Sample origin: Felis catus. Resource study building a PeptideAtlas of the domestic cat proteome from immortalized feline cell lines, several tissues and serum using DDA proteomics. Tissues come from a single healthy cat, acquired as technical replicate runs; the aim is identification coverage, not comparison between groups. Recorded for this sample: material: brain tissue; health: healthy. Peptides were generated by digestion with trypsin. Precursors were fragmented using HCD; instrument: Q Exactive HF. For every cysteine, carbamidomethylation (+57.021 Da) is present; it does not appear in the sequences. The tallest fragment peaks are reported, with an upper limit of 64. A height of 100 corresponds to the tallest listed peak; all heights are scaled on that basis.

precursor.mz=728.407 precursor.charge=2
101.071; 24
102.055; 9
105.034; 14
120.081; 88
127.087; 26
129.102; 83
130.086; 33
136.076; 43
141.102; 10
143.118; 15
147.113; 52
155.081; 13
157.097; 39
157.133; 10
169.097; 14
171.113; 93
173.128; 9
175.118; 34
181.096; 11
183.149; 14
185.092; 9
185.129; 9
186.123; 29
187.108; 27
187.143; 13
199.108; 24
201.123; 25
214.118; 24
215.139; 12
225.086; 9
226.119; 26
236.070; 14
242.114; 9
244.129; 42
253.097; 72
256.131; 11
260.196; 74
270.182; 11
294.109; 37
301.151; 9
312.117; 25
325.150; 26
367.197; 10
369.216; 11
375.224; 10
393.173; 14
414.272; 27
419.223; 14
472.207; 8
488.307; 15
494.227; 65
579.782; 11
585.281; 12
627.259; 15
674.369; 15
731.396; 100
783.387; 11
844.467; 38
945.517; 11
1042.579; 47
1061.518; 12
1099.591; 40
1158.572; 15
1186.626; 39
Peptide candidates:
1. IGVSGPTLGGELDLK (99%)
PTMs: none; Molecular formula: C64H110N16O22; From protein: AHNAK nucleoprotein (AHNAK, A0ABI8ARF9); Position in protein: 4840-4854; Order not shown by the fragments: I1-G2, G10-E11
Matched peaks:
102.055 → immonium E
129.102 → y1-H2O
130.086 → y1-NH3
143.118 → a2
147.113 → y1
171.113 → b2
226.119 → internal GVS-H2O
242.114 → internal SGP
244.129 → internal GVS
256.131 → internal GPT
260.196 → y2
270.182 → b3
301.151 → internal GVSG
369.216 → internal GPTL
375.224 → y3
488.307 → y4
674.369 → y6
731.396 → y7
844.467 → y8
945.517 → y9
1042.579 → y10
1099.591 → y11
1186.626 → y12